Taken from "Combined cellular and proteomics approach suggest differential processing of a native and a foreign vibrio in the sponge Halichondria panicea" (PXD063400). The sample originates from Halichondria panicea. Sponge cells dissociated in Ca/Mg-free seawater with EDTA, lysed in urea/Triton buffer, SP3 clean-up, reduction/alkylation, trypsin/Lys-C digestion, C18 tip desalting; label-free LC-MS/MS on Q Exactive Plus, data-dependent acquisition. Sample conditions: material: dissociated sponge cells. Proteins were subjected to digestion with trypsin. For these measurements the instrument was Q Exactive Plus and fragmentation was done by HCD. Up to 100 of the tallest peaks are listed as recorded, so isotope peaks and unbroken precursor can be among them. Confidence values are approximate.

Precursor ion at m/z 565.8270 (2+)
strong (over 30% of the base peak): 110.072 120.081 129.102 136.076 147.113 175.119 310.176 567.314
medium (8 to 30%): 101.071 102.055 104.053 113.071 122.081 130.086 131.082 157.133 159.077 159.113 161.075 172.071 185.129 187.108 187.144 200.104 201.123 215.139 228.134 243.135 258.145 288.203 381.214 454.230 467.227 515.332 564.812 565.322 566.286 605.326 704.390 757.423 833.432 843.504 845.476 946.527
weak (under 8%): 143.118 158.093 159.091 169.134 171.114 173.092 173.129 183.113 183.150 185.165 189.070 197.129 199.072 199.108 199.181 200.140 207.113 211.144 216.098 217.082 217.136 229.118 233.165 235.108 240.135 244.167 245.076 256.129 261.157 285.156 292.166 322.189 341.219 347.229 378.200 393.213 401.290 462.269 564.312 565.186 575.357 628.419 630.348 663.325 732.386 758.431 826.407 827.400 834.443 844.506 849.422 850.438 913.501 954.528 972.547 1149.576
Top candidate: ALLEVVQSGSK
How sure: good, 90%
Modifications: none
Theoretical neutral mass: 1129.6343 Da
From protein: Proteasome subunit alpha type (A0A3S8NUZ9)
Residues: 196-206
Neutral mass: 1129.639 Da
Stretches of unproven order: A1-L2, V6-Q7, S8-S10
Peak assignments:
129.102 y1-H2O+
147.113 y1+
157.133 a2+
130.086 y1-NH3+
185.129 b2+
102.055 imm. E
101.071 imm. Q
605.326 y6+
833.432 y8+
946.527 y9+
704.390 y7+
378.200 y4+
834.443 y8+ isotope